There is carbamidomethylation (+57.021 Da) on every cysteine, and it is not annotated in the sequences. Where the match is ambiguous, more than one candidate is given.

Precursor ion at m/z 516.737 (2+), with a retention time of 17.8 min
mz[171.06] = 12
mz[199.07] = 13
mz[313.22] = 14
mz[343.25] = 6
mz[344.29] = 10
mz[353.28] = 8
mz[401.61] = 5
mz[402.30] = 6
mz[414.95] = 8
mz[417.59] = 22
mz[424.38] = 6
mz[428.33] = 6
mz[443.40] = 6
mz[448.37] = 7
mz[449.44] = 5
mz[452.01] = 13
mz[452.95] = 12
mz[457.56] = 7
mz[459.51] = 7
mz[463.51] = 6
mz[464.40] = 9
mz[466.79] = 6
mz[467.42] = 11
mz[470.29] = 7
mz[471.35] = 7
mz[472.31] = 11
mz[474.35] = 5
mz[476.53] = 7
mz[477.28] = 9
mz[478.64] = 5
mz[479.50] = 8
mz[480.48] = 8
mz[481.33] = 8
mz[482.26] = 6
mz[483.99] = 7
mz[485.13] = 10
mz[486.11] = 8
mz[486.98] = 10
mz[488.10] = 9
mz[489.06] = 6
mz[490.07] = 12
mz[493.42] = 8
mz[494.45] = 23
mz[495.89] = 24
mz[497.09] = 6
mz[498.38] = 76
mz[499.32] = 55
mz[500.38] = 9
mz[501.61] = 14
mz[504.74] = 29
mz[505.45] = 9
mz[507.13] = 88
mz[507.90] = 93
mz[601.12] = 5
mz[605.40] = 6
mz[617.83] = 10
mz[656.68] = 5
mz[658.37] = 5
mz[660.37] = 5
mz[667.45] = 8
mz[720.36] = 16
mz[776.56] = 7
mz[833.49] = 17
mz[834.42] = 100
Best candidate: VVNDDM[Oxidation]TGR[Label:13C(6)15N(4)], 0.99
Modified residues: oxidation on M6 and a heavy SILAC label on R9 | Elemental formula: C33[13C]6H67N9[15N]4O17S | Monoisotopic mass: 1031.4581 Da | Explained intensity: 31% | Bonds covered: 6 of 8 | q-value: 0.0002 | Taxon: Staphylococcus aureus | Measured neutral mass: 1031.459 Da | Order taken from the database: T7-R9
Interpreted peaks:
- 171.06: a2
- 199.07: b2
- 313.22: b3
- 343.25: y3
- 428.33: b4
- 467.42: y8^2+
- 472.31: y4-H2O
- 490.07: y4
- 507.90: precursor-H2O^2+
- 605.40: y5
- 720.36: y6
- 834.42: y7

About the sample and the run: organism=Staphylococcus aureus subsp. aureus str. Newman. Cleavage enzyme: trypsin. Fragmentation method: CID. Fragment masses are of low resolution, good to about 0.5 m/z.